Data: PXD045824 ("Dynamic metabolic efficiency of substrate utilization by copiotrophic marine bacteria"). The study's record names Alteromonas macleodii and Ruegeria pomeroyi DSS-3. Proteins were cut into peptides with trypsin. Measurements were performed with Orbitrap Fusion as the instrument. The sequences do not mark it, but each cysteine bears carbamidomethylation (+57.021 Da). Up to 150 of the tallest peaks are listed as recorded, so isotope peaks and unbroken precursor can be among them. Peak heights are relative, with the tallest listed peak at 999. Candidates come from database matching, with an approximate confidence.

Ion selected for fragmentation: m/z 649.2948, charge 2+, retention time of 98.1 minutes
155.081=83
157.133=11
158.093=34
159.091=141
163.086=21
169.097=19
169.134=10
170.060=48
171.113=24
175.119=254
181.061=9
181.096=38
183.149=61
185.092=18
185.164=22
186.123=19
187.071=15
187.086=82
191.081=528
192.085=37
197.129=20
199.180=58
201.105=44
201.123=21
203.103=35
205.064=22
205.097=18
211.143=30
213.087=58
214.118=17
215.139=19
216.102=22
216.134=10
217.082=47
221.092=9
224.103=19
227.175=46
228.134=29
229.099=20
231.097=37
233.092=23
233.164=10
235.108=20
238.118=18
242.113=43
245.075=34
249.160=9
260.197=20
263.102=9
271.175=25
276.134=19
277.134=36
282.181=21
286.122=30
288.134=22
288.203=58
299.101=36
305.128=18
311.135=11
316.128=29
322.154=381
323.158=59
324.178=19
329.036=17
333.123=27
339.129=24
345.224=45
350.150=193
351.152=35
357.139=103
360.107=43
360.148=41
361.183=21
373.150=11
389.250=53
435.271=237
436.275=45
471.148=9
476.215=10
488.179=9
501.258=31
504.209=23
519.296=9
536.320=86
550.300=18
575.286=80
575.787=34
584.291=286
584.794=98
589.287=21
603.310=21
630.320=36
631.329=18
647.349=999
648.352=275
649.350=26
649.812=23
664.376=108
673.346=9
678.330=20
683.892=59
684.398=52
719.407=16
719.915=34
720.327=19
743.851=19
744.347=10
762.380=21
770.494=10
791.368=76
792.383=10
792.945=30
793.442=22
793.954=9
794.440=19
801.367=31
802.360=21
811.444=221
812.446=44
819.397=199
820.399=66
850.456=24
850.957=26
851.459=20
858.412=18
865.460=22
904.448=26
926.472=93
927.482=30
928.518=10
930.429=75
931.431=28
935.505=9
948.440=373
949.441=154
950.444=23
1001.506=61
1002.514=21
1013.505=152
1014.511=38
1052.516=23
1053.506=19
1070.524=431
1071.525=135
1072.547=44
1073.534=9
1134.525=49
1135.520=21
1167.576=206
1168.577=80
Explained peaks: 175.119 is y1 +R, 288.203 is y2 +L, 435.271 is y3 +F, 550.300 is y4 +D, 647.349 is y5 +P, 324.178 is y5++, 762.380 is y6 +D, 819.397 is y7 +G, 948.440 is y8 +E, 1134.525 is y9 +W, 350.150 is b2 +YW, 158.093 is y1-NH3, 271.175 is y2-NH3, 630.320 is y5-NH3, 930.429 is y8-H2O, 322.154 is a2, 185.092 is int(DP-CO), 187.071 is int(EG), 213.087 is int(DP), 235.108 is int(DF-CO), 263.102 is int(DF), 288.134 is int(WE-CO), 316.128 is int(WE), 373.150 is int(WEG), 159.091 is imm W, 323.158 is a2 M+1, 351.152 is b2 M+1, 436.275 is y3 M+1, 631.329 is y5-NH3 M+1, 648.352 is y5 M+1, 649.350 is y5 M+2, 820.399 is y7 M+1, 931.431 is y8-H2O M+1, 949.441 is y8 M+1, 950.444 is y8 M+2, 1135.520 is y9 M+1
Sequence: YWEGDPDFLR
Posterior probability: 0.99
PTMs: none | Monoisotopic mass: 1296.5775 Da | Intensity explained: 43% | Bond coverage: 9 of 9 | Source protein: Glutathione S-transferase family protein (SPO3764, Q5LLZ9) | Location: 34-43 | Order taken from the database: none
Probable second peptide in the scan: MPGSDFQFTIR, charge 2, m/z 649.81; its peaks: 229.099 is b2, 286.122 is b3, 389.250 is y3, 488.179 is b5, 536.320 is y4, 664.376 is y5, 811.444 is y6, 926.472 is y7, 1013.505 is y8, 1070.524 is y9, 1167.576 is y10